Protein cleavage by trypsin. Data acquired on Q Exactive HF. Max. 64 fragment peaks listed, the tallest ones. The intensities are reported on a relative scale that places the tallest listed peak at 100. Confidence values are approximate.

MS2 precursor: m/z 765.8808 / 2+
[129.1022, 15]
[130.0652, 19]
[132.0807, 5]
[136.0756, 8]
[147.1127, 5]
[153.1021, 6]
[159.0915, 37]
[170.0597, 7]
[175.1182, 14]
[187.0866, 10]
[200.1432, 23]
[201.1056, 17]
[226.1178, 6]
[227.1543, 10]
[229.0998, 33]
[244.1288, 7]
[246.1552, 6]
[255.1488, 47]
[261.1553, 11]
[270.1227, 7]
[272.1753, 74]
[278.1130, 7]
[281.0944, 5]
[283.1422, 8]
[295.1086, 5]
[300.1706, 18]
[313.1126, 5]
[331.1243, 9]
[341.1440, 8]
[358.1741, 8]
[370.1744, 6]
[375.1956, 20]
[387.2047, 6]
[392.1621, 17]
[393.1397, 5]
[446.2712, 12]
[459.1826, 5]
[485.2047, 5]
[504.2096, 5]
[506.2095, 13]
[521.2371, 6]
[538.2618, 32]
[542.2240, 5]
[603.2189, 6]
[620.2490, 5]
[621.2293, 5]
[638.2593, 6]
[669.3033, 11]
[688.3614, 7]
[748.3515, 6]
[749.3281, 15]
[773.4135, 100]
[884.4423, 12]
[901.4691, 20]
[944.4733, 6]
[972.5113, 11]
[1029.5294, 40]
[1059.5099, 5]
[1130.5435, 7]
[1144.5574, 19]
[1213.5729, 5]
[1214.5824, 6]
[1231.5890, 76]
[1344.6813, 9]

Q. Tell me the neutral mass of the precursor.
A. The neutral mass is 1529.747 Da, from (m/z − 1.00728) × 2.

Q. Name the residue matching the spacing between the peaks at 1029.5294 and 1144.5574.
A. The spacing of 115.0280 matches asparagine (N) with deamidation, whose residue mass is 115.0269.

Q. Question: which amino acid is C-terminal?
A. It is arginine (R).

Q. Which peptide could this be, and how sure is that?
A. WLSN[+0.9840]GAQPTETVAR, 0.99

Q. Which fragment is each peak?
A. imm(W) 159.0915; y1 175.1182; int. QP 226.1178; y2 246.1552; a2 272.1753; b2 300.1706; int. SN[+0.9840]GA 331.1243; b3 387.2047; y4 446.2712; b4-NH3 485.2047; b5-NH3 542.2240; y7 773.4135; y8-NH3 884.4423; y8 901.4691; y9 972.5113; y10 1029.5294; y11 1144.5574; y12-H2O 1213.5729; y12-H2O iso1 1214.5824; y12 1231.5890; y13 1344.6813